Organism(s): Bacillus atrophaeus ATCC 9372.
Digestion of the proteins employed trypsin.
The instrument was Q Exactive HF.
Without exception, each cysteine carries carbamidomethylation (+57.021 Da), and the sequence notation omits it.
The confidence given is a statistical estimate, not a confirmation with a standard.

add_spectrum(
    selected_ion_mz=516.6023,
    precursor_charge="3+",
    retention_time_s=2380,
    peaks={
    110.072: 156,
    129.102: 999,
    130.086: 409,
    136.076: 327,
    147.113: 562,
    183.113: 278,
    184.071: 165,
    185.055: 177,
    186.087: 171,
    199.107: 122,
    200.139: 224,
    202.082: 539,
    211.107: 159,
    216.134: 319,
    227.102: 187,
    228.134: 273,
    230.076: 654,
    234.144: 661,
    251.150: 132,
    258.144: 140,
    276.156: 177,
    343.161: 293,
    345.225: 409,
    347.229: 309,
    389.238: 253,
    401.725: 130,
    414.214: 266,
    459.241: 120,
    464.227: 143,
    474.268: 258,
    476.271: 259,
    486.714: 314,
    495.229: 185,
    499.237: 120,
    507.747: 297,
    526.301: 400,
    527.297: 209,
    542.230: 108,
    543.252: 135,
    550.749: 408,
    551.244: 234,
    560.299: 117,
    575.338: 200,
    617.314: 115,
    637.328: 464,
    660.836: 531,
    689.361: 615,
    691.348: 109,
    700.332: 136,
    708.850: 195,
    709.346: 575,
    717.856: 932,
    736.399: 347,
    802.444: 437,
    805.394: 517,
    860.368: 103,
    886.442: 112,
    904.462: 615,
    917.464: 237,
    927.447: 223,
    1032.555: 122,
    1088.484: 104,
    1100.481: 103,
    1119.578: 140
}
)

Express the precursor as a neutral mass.
It comes to 1546.785 Da, via (m/z − 1.00728) × 3.

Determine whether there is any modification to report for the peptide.
No, none.

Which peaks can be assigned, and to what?
- 147.113: y1 +K
- 234.144: y2 +S
- 347.229: y3 +L
- 476.271: y4 +E
- 575.338: y5 +V
- 805.394: y7 +DD
- 904.462: y8 +V
- 1032.555: y9 +K
- 1119.578: y10 +S
- 560.299: y10²⁺
- 617.314: y11²⁺ +N
- 660.836: y12²⁺ +S
- 717.856: y13²⁺ +N
- 228.134: b2 +IN
- 129.102: y1-H2O
- 130.086: y1-NH3
- 216.134: y2-H2O
- 459.241: y4-NH3
- 886.442: y8-H2O
- 708.850: y13-H2O²⁺
- 709.346: y13-NH3²⁺
- 211.107: b2-NH3
- 200.139: a2

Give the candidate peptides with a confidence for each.
#1 INSNSKVDDVELSK [high, 99%]
Probably co-isolated: NDLYHIEK (2+, m/z 516.26): b2 230.076, y2 276.156, b3 343.161, y3 389.238, y4 526.301, y5 689.361, y6 802.444